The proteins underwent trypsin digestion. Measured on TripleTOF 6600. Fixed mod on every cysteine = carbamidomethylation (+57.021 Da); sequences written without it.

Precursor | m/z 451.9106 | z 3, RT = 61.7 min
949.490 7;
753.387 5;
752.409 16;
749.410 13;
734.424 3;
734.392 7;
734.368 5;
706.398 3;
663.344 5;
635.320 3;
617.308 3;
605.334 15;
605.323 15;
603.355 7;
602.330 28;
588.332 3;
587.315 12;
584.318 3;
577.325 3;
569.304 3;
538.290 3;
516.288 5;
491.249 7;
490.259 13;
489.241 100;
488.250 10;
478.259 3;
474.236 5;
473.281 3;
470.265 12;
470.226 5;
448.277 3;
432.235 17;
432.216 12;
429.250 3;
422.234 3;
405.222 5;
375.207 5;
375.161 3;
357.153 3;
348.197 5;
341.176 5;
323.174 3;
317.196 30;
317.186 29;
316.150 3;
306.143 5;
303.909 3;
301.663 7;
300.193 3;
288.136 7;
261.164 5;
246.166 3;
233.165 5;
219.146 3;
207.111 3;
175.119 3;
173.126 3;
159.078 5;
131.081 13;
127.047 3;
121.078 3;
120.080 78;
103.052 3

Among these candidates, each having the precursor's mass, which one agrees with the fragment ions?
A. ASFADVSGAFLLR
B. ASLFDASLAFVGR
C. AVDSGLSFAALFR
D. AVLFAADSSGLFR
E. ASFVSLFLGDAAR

Which one? E, ASFVSLFLGDAAR.

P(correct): 0.99
Assignments:
120.08  immonium F
131.08  a2+
159.08  b2+
175.12  y1+
233.17  internal LF-CO
246.17  y2+
261.16  internal LF
288.14  b3-H2O+
300.19  internal VSL
301.66  y6++
306.14  b3+
317.20  y3+
348.20  internal SLF
375.21  y7++
405.22  b4+
432.22  y4+
474.24  b5-H2O+
489.24  y5+
516.29  y10-NH3++
584.32  y6-H2O+
587.32  b6-H2O+
602.33  y6+
605.33  b6+
734.39  b7-H2O+
749.41  y7+
752.41  b7+
949.49  y9+